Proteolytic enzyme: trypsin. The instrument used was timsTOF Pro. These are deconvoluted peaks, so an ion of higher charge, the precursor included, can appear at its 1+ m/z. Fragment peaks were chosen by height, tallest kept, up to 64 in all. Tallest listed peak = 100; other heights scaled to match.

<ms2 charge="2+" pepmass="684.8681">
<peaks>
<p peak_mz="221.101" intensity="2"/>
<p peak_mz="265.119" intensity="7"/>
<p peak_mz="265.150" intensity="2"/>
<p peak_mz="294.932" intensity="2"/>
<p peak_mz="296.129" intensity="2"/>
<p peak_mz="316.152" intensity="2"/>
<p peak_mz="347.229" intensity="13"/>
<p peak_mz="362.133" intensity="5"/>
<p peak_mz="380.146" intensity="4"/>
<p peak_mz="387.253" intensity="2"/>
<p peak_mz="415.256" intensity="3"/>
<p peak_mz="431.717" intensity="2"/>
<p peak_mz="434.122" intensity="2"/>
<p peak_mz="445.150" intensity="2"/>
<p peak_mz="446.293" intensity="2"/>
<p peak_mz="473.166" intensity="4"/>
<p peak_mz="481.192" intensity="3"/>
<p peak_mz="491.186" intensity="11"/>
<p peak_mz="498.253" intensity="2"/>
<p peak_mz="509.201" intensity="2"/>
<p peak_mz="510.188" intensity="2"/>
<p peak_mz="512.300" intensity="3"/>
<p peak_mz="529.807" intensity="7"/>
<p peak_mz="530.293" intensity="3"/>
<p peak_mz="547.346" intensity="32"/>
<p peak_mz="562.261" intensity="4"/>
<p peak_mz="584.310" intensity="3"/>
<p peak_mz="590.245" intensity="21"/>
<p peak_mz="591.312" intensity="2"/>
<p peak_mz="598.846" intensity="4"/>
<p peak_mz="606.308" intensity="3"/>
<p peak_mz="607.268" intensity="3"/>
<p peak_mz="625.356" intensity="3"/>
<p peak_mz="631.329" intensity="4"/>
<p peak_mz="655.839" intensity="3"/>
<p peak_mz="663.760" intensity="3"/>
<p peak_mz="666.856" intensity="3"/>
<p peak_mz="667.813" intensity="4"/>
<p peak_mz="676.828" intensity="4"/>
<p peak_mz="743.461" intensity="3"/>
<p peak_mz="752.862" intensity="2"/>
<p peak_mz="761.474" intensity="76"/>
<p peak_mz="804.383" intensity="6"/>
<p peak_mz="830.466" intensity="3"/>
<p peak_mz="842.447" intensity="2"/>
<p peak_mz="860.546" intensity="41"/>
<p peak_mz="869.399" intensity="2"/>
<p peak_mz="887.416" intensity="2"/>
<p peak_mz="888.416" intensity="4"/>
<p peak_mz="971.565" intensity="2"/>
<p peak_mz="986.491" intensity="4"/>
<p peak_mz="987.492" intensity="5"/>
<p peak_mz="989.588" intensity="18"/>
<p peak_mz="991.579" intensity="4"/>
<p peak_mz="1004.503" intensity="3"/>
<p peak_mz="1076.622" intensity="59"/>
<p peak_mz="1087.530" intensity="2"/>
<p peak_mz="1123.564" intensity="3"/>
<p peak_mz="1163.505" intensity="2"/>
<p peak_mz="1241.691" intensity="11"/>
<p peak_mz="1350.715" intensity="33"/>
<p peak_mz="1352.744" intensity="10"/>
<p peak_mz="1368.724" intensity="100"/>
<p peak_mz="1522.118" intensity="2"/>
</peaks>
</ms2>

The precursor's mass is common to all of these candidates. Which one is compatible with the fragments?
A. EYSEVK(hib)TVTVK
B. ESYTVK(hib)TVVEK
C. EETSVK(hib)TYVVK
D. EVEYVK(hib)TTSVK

(A)

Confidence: 0.90
Peak assignments: y(3) +TVK at 347.229; y(4) +V at 446.293; y(5) +T at 547.346; y(6) +K(hib) at 761.474; y(7) +V at 860.546; y(8) +E at 989.588; y(9) +S at 1076.622; b(3) +EYS at 380.146; b(9) at 1123.564; y(6)-H2O at 743.461; y(9)-H2O 2+ at 529.807; b(3)-H2O at 362.133; b(5)-H2O at 590.245; b(6)-H2O at 804.383; b(8)-H2O at 1004.503; a(2) at 265.119; prec at 1368.724; int. SEV at 316.152; int. VK(hib)T at 415.256